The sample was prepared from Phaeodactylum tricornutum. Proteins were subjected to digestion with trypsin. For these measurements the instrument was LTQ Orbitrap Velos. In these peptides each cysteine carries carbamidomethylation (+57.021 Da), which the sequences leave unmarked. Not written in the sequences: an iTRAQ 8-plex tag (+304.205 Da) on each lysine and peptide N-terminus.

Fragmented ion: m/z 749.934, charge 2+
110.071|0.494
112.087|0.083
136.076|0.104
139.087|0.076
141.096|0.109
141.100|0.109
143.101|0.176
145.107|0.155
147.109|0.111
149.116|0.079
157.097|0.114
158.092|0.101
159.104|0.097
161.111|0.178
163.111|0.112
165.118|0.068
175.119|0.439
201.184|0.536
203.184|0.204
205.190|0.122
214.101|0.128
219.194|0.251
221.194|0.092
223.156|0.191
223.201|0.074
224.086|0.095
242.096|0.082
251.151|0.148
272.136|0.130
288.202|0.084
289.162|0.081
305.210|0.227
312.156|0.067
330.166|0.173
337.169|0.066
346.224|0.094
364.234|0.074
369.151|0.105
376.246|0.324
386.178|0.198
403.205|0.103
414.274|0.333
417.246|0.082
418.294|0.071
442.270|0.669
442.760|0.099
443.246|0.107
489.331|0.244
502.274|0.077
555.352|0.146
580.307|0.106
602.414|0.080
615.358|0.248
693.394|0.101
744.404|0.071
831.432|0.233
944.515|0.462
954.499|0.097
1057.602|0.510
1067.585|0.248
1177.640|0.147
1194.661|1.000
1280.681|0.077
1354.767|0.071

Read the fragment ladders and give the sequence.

Neutral precursor mass: 1497.853 Da, from m/z 749.934 at charge 2+.

y series read C-terminus first; origin at water plus a proton (19.018):
y1 175.119: +156.101 = R
y2 289.162: +114.043 = N
y3 403.205: +114.043 = N
y4 502.274: +99.069 = V
y5 615.358: +113.084 = L/I
y6 744.404: +129.046 = E
y7 831.432: +87.028 = S
y8 944.515: +113.083 = L/I
y9 1057.602: +113.087 = L/I
Between the last y ion and the whole peptide (MH+): 441.26 = H with the terminal +304.21

Beginning at a proton (1.007), read the b ions from the N-terminus:
b1 442.270: +441.263 = H with the terminal +304.21
b2 555.352: +113.082 = L/I

The matched peptide reads HILSELVNNR and has a calculated mass of 1497.857 Da. Note that the steps do not separate L from I.

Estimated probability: 99%
Interpreted peaks:
175.119  y1
289.162  y2
403.205  y3
502.274  y4
615.358  y5
744.404  y6
831.432  y7
944.515  y8
1057.602  y9
442.270  b1
555.352  b2
442.760  b5++
158.092  y1-NH3
272.136  y2-NH3
386.178  y3-NH3
414.274  a1
312.156  internal LSE-H2O
330.166  internal LSE
110.071  imm H
112.087  imm R-NH3
305.210  whole tag